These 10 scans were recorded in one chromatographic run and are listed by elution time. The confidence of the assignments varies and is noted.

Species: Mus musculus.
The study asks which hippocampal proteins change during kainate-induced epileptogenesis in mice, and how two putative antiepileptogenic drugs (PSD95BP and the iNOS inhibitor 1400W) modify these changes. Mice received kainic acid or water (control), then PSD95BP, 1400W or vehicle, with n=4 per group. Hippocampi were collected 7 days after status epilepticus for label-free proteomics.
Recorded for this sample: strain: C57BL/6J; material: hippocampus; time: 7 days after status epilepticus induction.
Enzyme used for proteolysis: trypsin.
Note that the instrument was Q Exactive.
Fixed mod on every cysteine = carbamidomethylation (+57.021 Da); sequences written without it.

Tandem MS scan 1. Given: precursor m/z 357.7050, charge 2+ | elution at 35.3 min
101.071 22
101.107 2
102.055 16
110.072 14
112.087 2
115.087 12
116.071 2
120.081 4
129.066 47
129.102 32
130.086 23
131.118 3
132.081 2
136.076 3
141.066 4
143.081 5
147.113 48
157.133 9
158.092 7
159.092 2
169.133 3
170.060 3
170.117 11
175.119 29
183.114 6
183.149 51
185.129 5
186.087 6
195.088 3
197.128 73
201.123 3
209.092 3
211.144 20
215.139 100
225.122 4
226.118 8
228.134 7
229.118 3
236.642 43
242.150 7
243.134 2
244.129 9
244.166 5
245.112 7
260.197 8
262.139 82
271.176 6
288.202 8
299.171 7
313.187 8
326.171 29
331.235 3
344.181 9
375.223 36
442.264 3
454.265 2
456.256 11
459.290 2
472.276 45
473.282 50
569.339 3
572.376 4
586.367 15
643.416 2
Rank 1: no reliable match

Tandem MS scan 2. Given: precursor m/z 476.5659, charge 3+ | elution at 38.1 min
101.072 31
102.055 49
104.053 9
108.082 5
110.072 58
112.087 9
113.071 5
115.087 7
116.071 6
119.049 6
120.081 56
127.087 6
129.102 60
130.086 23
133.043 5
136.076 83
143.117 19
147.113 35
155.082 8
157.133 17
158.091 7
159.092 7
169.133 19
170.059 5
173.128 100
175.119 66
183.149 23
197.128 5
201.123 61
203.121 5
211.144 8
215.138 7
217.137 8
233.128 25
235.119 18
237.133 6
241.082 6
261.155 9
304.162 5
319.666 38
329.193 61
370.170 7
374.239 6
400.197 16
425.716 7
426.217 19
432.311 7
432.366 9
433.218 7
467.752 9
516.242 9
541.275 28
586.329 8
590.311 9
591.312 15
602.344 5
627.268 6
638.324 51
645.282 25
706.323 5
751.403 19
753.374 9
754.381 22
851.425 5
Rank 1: not identified

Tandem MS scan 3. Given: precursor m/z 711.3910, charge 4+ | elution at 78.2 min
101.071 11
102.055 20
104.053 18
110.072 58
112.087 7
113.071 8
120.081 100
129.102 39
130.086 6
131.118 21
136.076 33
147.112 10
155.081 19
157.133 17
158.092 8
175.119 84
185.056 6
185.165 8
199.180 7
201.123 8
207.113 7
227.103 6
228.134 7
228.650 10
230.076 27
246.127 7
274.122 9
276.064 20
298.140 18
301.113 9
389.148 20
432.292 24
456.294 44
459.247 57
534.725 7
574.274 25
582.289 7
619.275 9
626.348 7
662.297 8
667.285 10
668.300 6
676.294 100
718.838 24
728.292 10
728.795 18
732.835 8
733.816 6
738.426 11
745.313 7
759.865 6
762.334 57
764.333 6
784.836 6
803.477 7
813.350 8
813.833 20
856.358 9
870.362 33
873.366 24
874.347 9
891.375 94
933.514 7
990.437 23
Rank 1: no confident match

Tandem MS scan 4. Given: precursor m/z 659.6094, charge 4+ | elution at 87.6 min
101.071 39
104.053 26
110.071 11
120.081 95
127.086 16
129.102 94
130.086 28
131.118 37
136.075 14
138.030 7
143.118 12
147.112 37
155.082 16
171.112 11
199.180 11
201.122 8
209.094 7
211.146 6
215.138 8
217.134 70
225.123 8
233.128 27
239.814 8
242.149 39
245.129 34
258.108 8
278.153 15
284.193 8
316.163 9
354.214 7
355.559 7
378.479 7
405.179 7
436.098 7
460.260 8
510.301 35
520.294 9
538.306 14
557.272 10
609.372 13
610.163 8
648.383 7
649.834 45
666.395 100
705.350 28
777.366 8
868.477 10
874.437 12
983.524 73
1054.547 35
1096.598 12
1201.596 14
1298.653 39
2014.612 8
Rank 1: KGPNIVGPYGILQPFADAMKLFMK
Assignment confidence: very high
Chemical formula: C124H195N29O30S2
Precursor mass error: +0.7 ppm
Intensity explained: 82%
Peak labels:
147.112 y1
278.153 y2
538.306 y4
868.477 y7
1054.547 y9
1201.596 y10
1298.653 y11
649.834 y11(2+)
510.301 b5
609.372 b6
666.395 b7
983.524 b10
1096.598 b11
129.102 y1-H2O
130.086 y1-NH3
520.294 y4-H2O
705.350 y12-NH3(2+)
648.383 b7-H2O
127.086 internal-GP-CO
143.118 internal-GI-CO
155.082 internal-GP
171.112 internal-GI
217.134 internal-PF-CO
242.149 internal-LQ
245.129 internal-PF
258.108 internal-ADA
316.163 internal-PFA
405.179 internal-FADA
101.071 immonium Q
104.053 immonium M
120.081 immonium F
136.075 immonium Y

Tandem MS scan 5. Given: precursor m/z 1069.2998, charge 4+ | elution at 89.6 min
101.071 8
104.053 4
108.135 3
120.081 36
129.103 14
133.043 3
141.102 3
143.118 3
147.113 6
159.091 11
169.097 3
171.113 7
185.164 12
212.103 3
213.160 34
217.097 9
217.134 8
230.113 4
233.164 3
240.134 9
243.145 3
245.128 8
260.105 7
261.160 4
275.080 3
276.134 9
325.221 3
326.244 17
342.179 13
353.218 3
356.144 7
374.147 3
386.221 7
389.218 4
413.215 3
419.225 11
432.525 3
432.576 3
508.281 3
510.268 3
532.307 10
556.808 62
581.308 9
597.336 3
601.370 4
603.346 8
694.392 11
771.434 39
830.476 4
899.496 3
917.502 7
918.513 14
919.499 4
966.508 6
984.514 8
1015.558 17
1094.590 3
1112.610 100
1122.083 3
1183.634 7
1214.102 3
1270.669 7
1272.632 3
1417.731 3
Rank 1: VLLFQTQSPEEMQGWINKINCVAAVFSAPPFPAAIGSQK
Assignment confidence: high
Chemical formula: C195H301N49O55S2
Precursor mass error: -0.1 ppm
Intensity explained: 92%
Peak labels:
147.113 y1
419.225 y4
532.307 y5
603.346 y6
771.434 y8
386.221 y8(2+)
918.513 y9
1015.558 y10
508.281 y10(2+)
1112.610 y11
556.808 y11(2+)
1183.634 y12
1270.669 y13
1417.731 y14
213.160 b2
326.244 b3
601.370 b5
830.476 b7
917.502 b8
1272.632 b11
1122.083 b19(2+)
129.103 y1-H2O
1094.590 y11-H2O
899.496 b8-H2O
185.164 a2
141.102 internal-AP-CO
143.118 internal-VA-CO
169.097 internal-AP
171.113 internal-VA
212.103 internal-QT-H2O
217.134 internal-PF-CO
230.113 internal-QT
233.164 internal-LF-CO
240.134 internal-PAA
243.145 internal-NK
245.128 internal-PF
260.105 internal-MQ
261.160 internal-LF
275.080 internal-NC
276.134 internal-FQ
342.179 internal-PPF
353.218 internal-PAAI
356.144 internal-PEE
374.147 internal-NCV
389.218 internal-LFQ
413.215 internal-APPF
510.268 internal-PPFPA
581.308 internal-PPFPAA
597.336 internal-PFPAAI
101.071 immonium Q
104.053 immonium M
120.081 immonium F
133.043 immonium C(cam)
159.091 immonium W

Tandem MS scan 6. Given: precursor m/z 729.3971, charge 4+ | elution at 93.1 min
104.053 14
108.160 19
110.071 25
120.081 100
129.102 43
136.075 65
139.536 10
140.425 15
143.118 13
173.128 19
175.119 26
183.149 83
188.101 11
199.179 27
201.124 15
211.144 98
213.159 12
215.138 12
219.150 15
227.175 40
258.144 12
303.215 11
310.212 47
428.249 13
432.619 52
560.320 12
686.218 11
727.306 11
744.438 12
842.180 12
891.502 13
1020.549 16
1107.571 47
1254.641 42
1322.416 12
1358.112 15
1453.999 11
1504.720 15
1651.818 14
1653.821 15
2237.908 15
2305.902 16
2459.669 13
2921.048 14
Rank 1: LLSGVGIGGSIPIVFSYFSEFLAQEKR
Assignment confidence: high
Chemical formula: C137H212N32O38
Precursor mass error: -1.6 ppm
Intensity explained: 45%
Peak labels:
175.119 y1
303.215 y2
560.320 y4
744.438 y6
891.502 y7
1020.549 y8
1107.571 y9
1254.641 y10
1504.720 y12
1651.818 y13
227.175 b2
199.179 a2
258.144 internal-LSG
310.212 internal-PIV
120.081 immonium F
136.075 immonium Y

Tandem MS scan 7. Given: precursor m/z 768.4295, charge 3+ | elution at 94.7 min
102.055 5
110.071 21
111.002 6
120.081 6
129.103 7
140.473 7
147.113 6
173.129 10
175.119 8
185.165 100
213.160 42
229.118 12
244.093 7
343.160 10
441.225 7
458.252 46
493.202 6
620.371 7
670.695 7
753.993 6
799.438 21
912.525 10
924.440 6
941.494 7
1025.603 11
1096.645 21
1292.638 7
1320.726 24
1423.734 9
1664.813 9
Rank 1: LVLDTVNEVSHALLELVPWR
Assignment confidence: high
Chemical formula: C106H171N27O30
Precursor mass error: -0.8 ppm
Intensity explained: 77%
Peak labels:
175.119 y1
458.252 y3
799.438 y6
912.525 y7
1025.603 y8
1096.645 y9
1320.726 y11
213.160 b2
441.225 y3-NH3
185.165 a2
229.118 internal-LD
244.093 internal-NE
343.160 internal-VNE
102.055 immonium E
110.071 immonium H

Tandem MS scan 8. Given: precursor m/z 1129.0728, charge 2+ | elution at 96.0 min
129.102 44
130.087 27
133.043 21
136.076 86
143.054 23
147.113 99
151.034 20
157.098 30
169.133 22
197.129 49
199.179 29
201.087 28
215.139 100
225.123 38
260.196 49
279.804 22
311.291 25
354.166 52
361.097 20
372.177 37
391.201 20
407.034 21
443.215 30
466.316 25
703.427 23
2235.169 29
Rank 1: not identified

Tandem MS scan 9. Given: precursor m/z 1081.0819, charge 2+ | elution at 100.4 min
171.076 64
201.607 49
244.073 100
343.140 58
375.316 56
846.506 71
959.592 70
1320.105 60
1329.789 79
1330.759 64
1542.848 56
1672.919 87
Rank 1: CTVQTEIQEIITSILLSGR
Assignment confidence: low
Peak labels:
846.506 y8
959.592 y9
1329.789 y12
1672.919 y15
244.073 b2-H2O
343.140 b3-H2O

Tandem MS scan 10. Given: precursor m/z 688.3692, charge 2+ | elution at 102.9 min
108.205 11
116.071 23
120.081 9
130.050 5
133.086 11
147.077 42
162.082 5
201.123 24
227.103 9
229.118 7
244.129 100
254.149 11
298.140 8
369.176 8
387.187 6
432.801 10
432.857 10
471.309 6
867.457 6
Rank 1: DLSALLAMFGLPQ
Assignment confidence: high
Chemical formula: C63H102N14O18S
Precursor mass error: +1.5 ppm
Intensity explained: 70%
Peak labels:
147.077 y1
244.129 y2
229.118 b2
387.187 b4
130.050 y1-NH3
227.103 y2-NH3
298.140 b3-H2O
369.176 b4-H2O
201.123 a2
120.081 immonium F